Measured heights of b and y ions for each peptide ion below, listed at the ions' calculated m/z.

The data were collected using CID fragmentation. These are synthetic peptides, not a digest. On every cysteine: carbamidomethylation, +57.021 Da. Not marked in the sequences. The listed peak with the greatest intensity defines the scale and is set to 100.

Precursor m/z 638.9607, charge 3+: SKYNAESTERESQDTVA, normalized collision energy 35
189.123|1 [y(2)]
190.102|1 [b(3)^2+]
216.134|1 [b(2)]
290.171|1 [y(3)]
347.164|1 [b(6)^2+]
379.198|1 [b(3)]
390.680|1 [b(7)^2+]
405.198|2 [y(4)]
441.204|1 [b(8)^2+]
453.220|1 [y(8)^2+]
493.241|1 [b(4)]
517.741|1 [y(9)^2+]
533.257|1 [y(5)]
564.278|2 [b(5)]
568.265|1 [y(10)^2+]
583.775|3 [b(10)^2+]
611.781|1 [y(11)^2+]
620.289|1 [y(6)]
648.297|2 [b(11)^2+]
676.302|1 [y(12)^2+]
691.813|3 [b(12)^2+]
693.320|1 [b(6)]
711.821|1 [y(13)^2+]
749.331|1 [y(7)]
755.842|11 [b(13)^2+]
768.842|1 [y(14)^2+]
780.352|1 [b(7)]
813.356|11 [b(14)^2+]
850.374|1 [y(15)^2+]
863.879|100 [b(15)^2+]
881.400|1 [b(8)]
905.432|2 [y(8)]
913.414|28 [b(16)^2+]
914.421|30 [y(16)^2+]
1010.443|1 [b(9)]
1034.475|1 [y(9)]
1135.523|1 [y(10)]
1222.555|1 [y(11)]
1295.586|1 [b(11)]

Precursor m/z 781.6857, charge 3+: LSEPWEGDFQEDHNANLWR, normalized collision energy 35
330.166|1 [b(3)]
330.185|1 [y(5)^2+]
361.198|1 [y(2)]
387.206|1 [y(6)^2+]
427.219|1 [b(4)]
455.736|1 [y(7)^2+]
474.282|1 [y(3)]
513.249|2 [y(8)^2+]
577.771|2 [y(9)^2+]
588.325|3 [y(4)]
613.298|2 [b(5)]
641.800|4 [y(10)^2+]
659.362|4 [y(5)]
715.334|19 [y(11)^2+]
742.341|5 [b(6)]
772.847|21 [y(12)^2+]
773.405|10 [y(6)]
799.362|2 [b(7)]
801.358|23 [y(13)^2+]
842.847|1 [b(14)^2+]
865.880|12 [y(14)^2+]
878.366|1 [b(15)^2+]
910.464|2 [y(7)]
914.389|2 [b(8)]
935.387|2 [b(16)^2+]
958.919|9 [y(15)^2+]
991.929|2 [b(17)^2+]
1007.446|100 [y(16)^2+]
1025.491|1 [y(8)]
1061.457|2 [b(9)]
1071.967|6 [y(17)^2+]
1084.969|2 [b(18)^2+]
1154.534|1 [y(9)]
1282.592|1 [y(10)]
1429.661|1 [y(11)]
1433.586|1 [b(12)]
1601.709|1 [y(13)]

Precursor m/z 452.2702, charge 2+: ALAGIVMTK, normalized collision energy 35
147.113|2 [y(1)]
185.128|27 [b(2)]
239.638|1 [y(4)^2+]
248.160|3 [y(2)]
256.166|7 [b(3)]
296.180|1 [y(5)^2+]
313.187|3 [b(4)]
324.691|1 [y(6)^2+]
360.210|6 [y(7)^2+]
379.201|5 [y(3)]
416.752|3 [y(8)^2+]
426.271|10 [b(5)]
478.269|15 [y(4)]
525.340|4 [b(6)]
591.353|6 [y(5)]
648.375|23 [y(6)]
656.380|3 [b(7)]
719.412|100 [y(7)]
757.428|4 [b(8)]
832.496|1 [y(8)]

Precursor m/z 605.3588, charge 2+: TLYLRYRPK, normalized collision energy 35
215.139|11 [b(2)]
244.166|11 [y(2)]
282.169|1 [y(4)^2+]
324.197|1 [b(5)^2+]
360.219|1 [y(5)^2+]
378.202|12 [b(3)]
400.267|5 [y(3)]
405.729|2 [b(6)^2+]
416.761|6 [y(6)^2+]
483.780|100 [b(7)^2+]
491.286|4 [b(4)]
498.293|6 [y(7)^2+]
532.306|9 [b(8)^2+]
554.835|3 [y(8)^2+]
563.330|27 [y(4)]
647.388|12 [b(5)]
719.431|4 [y(5)]
810.451|3 [b(6)]
832.515|2 [y(6)]
966.552|11 [b(7)]
995.578|3 [y(7)]
1063.605|2 [b(8)]

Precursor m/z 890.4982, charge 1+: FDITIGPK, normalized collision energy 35
263.103|1 [b(2)]
301.187|26 [y(3)]
376.187|3 [b(3)]
414.271|12 [y(4)]
477.234|5 [b(4)]
515.319|14 [y(5)]
590.318|1 [b(5)]
628.403|100 [y(6)]
647.340|7 [b(6)]
743.430|13 [y(7)]
744.393|6 [b(7)]

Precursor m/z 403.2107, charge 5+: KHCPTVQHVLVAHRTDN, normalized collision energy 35
133.061|13 [y(1)]
175.086|1 [b(4)^3+]
213.600|22 [b(3)^2+]
238.449|1 [y(6)^3+]
248.088|4 [y(2)]
253.122|6 [y(4)^2+]
262.126|1 [b(4)^2+]
266.161|6 [b(2)]
271.472|3 [y(7)^3+]
284.478|2 [b(7)^3+]
309.167|8 [y(8)^3+]
312.650|18 [b(5)^2+]
321.651|18 [y(5)^2+]
330.164|23 [b(8)^3+]
342.189|25 [y(9)^3+]
349.135|17 [y(3)]
357.170|22 [y(6)^2+]
363.187|28 [b(9)^3+]
387.876|27 [y(10)^3+]
406.704|8 [y(7)^2+]
426.192|15 [b(3)]
426.213|15 [b(7)^2+]
430.562|9 [y(11)^3+]
433.905|9 [b(11)^3+]
457.584|3 [b(12)^3+]
463.246|100 [y(8)^2+]
494.743|58 [b(8)^2+]
497.267|18 [y(13)^3+]
505.237|21 [y(4)]
512.780|40 [y(9)^2+]
523.245|1 [b(4)]
529.618|63 [y(14)^3+]
544.277|5 [b(9)^2+]
581.310|19 [y(10)^2+]
588.986|3 [b(15)^3+]
600.819|3 [b(10)^2+]
624.292|2 [b(5)]
627.328|1 [b(16)^3+]
628.648|12 [y(16)^3+]
642.295|6 [y(5)]
645.339|2 [y(11)^2+]
694.873|4 [y(12)^2+]
713.333|7 [y(6)]
723.361|2 [b(6)]
745.397|1 [y(13)^2+]
754.401|1 [b(13)^2+]
812.401|3 [y(7)]
851.419|1 [b(7)]
925.485|1 [y(8)]

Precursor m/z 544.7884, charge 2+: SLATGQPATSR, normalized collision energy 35
175.119|1 [y(1)]
201.123|16 [b(2)]
262.151|7 [y(2)]
266.148|1 [y(5)^2+]
272.160|12 [b(3)]
330.177|1 [y(6)^2+]
363.199|7 [y(3)]
373.208|16 [b(4)]
409.212|6 [y(8)^2+]
430.230|6 [b(5)]
434.236|2 [y(4)]
444.730|72 [y(9)^2+]
501.272|2 [y(10)^2+]
531.289|100 [y(5)]
558.288|21 [b(6)]
655.341|1 [b(7)]
659.347|18 [y(6)]
716.369|50 [y(7)]
726.378|3 [b(8)]
817.416|43 [y(8)]
827.426|5 [b(9)]
888.453|35 [y(9)]
914.458|1 [b(10)]
1001.537|1 [y(10)]

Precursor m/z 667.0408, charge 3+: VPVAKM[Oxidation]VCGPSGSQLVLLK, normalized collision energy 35
197.128|2 [b(2)]
248.168|2 [b(5)^2+]
260.197|6 [y(2)]
296.197|4 [b(3)]
357.250|2 [y(6)^2+]
367.234|4 [b(4)]
371.220|3 [b(7)^2+]
373.281|10 [y(3)]
429.276|3 [y(8)^2+]
451.235|5 [b(8)^2+]
472.349|5 [y(4)]
479.746|8 [b(9)^2+]
495.329|3 [b(5)]
521.319|32 [y(10)^2+]
528.272|3 [b(10)^2+]
549.830|23 [y(11)^2+]
571.788|16 [b(11)^2+]
585.433|7 [y(5)]
600.299|16 [b(12)^2+]
629.845|25 [y(12)^2+]
643.815|10 [b(13)^2+]
679.379|3 [y(13)^2+]
707.844|3 [b(14)^2+]
713.492|4 [y(6)]
741.433|14 [b(7)]
752.897|6 [y(14)^2+]
764.387|5 [b(15)^2+]
800.524|11 [y(7)]
813.921|16 [b(16)^2+]
816.944|22 [y(15)^2+]
852.463|39 [y(16)^2+]
857.545|21 [y(8)]
870.463|30 [b(17)^2+]
901.463|10 [b(8)]
901.997|100 [y(17)^2+]
944.578|8 [y(9)]
950.523|30 [y(18)^2+]
958.485|11 [b(9)]
1041.630|11 [y(10)]
1055.538|1 [b(10)]
1098.652|14 [y(11)]
1142.570|2 [b(11)]
1258.682|1 [y(12)]
1286.623|1 [b(13)]
1357.751|1 [y(13)]

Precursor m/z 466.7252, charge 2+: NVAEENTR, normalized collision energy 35
175.119|3 [y(1)]
214.119|30 [b(2)]
260.130|1 [y(4)^2+]
276.167|1 [y(2)]
285.156|7 [b(3)]
324.651|1 [y(5)^2+]
360.170|1 [y(6)^2+]
390.210|5 [y(3)]
409.704|5 [y(7)^2+]
414.198|7 [b(4)]
519.252|8 [y(4)]
543.241|2 [b(5)]
648.295|16 [y(5)]
657.284|2 [b(6)]
719.332|100 [y(6)]
758.332|1 [b(7)]

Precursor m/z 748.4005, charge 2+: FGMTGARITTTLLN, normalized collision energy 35
246.145|8 [y(2)]
336.138|1 [b(3)]
359.229|4 [y(3)]
437.185|1 [b(4)]
460.277|4 [y(4)]
494.207|1 [b(5)]
518.766|1 [b(10)^2+]
530.311|1 [y(10)^2+]
561.324|8 [y(5)]
565.244|1 [b(6)]
569.290|21 [b(11)^2+]
625.832|80 [b(12)^2+]
646.356|1 [y(12)^2+]
662.372|6 [y(6)]
674.866|17 [y(13)^2+]
682.374|100 [b(13)^2+]
721.345|8 [b(7)]
775.456|1 [y(7)]
834.429|11 [b(8)]
931.557|2 [y(8)]
935.477|18 [b(9)]
1002.594|3 [y(9)]
1036.524|19 [b(10)]
1059.616|5 [y(10)]
1137.572|21 [b(11)]
1160.663|1 [y(11)]
1250.656|46 [b(12)]
1363.740|4 [b(13)]

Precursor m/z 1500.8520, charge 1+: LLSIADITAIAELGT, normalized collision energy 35
490.251|1 [y(5)]
498.329|1 [b(5)]
603.335|1 [y(6)]
613.356|1 [b(6)]
674.372|2 [y(7)]
726.440|3 [b(7)]
775.420|1 [y(8)]
827.487|8 [b(8)]
888.504|1 [y(9)]
898.524|27 [b(9)]
1003.531|2 [y(10)]
1011.608|44 [b(10)]
1082.646|16 [b(11)]
1187.652|2 [y(12)]
1211.688|55 [b(12)]
1274.684|1 [y(13)]
1324.772|77 [b(13)]
1381.794|100 [b(14)]
1387.768|2 [y(14)]